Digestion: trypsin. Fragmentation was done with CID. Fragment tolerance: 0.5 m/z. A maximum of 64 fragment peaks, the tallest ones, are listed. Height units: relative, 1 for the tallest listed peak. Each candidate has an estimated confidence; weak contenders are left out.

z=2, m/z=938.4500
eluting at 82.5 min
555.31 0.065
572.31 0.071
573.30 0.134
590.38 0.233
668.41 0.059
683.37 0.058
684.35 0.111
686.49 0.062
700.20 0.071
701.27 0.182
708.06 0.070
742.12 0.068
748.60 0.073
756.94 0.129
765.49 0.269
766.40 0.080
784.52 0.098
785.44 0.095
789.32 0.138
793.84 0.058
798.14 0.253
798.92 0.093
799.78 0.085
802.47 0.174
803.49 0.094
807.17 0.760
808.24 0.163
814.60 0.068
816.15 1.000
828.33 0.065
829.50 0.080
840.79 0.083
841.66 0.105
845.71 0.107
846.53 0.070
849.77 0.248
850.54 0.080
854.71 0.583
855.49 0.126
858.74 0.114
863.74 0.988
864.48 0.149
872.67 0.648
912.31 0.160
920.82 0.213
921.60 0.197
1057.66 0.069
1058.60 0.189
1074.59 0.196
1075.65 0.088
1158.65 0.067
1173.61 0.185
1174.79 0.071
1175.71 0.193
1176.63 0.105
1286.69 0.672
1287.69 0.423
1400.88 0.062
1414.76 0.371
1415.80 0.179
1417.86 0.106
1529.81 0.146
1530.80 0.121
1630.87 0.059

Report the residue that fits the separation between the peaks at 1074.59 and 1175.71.
The gap amounts to 101.12; the matching residue is threonine (T) at residue mass 101.05.

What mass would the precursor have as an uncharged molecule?
Neutral mass: 1874.885 Da; formula: (m/z − 1.00728) × 2.

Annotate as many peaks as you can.
590.38 (y5) | 1074.59 (y9) | 1175.71 (y10) | 1417.86 (y12) | 573.30 (b5) | 701.27 (b6) | 802.47 (b7) | 1058.60 (b9) | 1173.61 (b10) | 1286.69 (b11) | 1414.76 (b12) | 708.06 (b12(2+)) | 1529.81 (b13) | 1630.87 (b14) | 816.15 (b14(2+)) | 872.67 (b15(2+)) | 572.31 (y5-H2O) | 686.49 (y6-NH3) | 1057.66 (y9-NH3) | 1158.65 (y10-NH3) | 1400.88 (y12-NH3) | 814.60 (y14-H2O(2+)) | 555.31 (b5-H2O) | 683.37 (b6-H2O) | 684.35 (b6-NH3) | 784.52 (b7-H2O) | 803.49 (b7 isotope) | 1075.65 (y9 isotope) | 1174.79 (b10 isotope) | 1176.63 (y10 isotope) | 1287.69 (b11 isotope) | 1415.80 (b12 isotope)

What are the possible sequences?
1) TEDINQTKQDIQDTLN (0.99)

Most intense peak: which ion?
The ion observed at m/z 816.15 is b14(2+). It represents the first 14 residues (TEDINQTKQDIQDT), charge 2+.